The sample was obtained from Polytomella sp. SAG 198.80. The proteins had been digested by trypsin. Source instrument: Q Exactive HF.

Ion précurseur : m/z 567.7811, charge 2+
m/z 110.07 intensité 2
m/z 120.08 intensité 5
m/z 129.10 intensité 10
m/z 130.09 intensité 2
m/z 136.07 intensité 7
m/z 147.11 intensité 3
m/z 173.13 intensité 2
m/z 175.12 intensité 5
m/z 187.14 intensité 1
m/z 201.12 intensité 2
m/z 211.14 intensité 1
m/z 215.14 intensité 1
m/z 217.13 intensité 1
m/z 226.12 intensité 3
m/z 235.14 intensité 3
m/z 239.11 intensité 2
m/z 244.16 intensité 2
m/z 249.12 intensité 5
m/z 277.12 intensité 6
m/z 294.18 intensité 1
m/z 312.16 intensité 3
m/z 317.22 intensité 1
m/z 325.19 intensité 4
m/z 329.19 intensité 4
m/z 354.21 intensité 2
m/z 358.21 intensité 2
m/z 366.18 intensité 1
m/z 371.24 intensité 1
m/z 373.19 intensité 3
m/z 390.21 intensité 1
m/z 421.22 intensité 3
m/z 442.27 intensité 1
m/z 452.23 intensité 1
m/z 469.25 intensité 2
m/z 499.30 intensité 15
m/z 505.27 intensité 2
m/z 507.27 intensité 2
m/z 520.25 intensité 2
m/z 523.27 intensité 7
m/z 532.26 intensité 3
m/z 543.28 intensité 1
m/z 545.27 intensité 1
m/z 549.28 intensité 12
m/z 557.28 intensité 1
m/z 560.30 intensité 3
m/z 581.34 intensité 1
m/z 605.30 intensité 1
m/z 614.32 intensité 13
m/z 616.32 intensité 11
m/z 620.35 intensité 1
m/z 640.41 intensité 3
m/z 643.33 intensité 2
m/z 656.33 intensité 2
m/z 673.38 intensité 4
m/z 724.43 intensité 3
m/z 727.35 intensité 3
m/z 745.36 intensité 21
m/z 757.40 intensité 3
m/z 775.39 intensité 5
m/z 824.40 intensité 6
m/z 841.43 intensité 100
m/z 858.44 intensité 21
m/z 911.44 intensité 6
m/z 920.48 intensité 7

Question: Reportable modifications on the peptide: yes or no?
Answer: Modifications to report: none.

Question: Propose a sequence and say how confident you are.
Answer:
- FEIMDGAPVR	99%

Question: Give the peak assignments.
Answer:
* 175.12 = y1 +R
* 371.24 = y3 +PV
* 442.27 = y4 +A
* 499.30 = y5 +G
* 614.32 = y6 +D
* 745.36 = y7 +M
* 373.19 = y7++
* 858.44 = y8 +I
* 277.12 = b2 +FE
* 354.21 = y3-NH3
* 727.35 = y7-H2O
* 841.43 = y8-NH3
* 249.12 = a2
* 226.12 = internal-GAP
* 325.19 = internal-GAPV
* 120.08 = F immonium